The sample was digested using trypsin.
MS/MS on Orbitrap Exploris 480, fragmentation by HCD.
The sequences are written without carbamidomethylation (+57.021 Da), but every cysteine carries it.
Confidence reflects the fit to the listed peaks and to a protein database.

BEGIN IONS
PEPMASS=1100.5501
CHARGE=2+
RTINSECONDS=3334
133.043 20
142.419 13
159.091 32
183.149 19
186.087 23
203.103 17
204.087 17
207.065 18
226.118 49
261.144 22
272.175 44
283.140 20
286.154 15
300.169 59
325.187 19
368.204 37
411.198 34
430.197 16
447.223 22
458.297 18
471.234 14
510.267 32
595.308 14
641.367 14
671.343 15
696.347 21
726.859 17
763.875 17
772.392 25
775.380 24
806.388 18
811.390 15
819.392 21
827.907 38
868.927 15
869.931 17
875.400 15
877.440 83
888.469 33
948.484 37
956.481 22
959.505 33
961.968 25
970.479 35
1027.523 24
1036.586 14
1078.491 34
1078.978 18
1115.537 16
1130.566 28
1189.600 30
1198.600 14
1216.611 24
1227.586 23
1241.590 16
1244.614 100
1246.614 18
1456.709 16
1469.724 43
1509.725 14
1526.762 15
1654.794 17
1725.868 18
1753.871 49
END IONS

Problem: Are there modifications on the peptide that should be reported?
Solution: No modifications to list.

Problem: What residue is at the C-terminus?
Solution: Glutamate, E.

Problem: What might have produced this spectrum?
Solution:
- NPRPFYLAGNNPQGQVWIE - very high

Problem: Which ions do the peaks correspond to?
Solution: W immonium at 159.091, internal QG at 186.087, internal PQ at 226.118, y2 at 261.144, internal WI-CO at 272.175, internal PQG at 283.140, internal VW at 286.154, internal WI at 300.169, b3 at 368.204, internal PQGQ at 411.198, y3 at 447.223, internal GQVW at 471.234, internal PQGQV at 510.267, b12++ at 671.343, internal PQGQVW at 696.347, b13-NH3++ at 726.859, b14++ at 763.875, b6 at 775.380, b15-NH3++ at 819.392, b15++ at 827.907, b16-NH3++ at 868.927, b16++ at 877.440, b7 at 888.469, y8 at 956.481, b8 at 959.505, b17-NH3++ at 961.968, b17++ at 970.479, b10 at 1130.566, b11-NH3 at 1227.586, y11 at 1241.590, b11 at 1244.614, b13 at 1469.724, b14-NH3 at 1509.725, b14 at 1526.762, b15 at 1654.794, a16 at 1725.868, b16 at 1753.871

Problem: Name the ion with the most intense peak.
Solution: At m/z 1244.614 the ion is b11, which denotes the first 11 residues (NPRPFYLAGNN), charge 1+.

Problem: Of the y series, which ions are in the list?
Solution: y2, y3, y8 and y11.

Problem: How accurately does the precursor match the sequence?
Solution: -0.2 ppm, based on a calculated m/z of 1100.5503.

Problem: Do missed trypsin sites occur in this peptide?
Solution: There are none.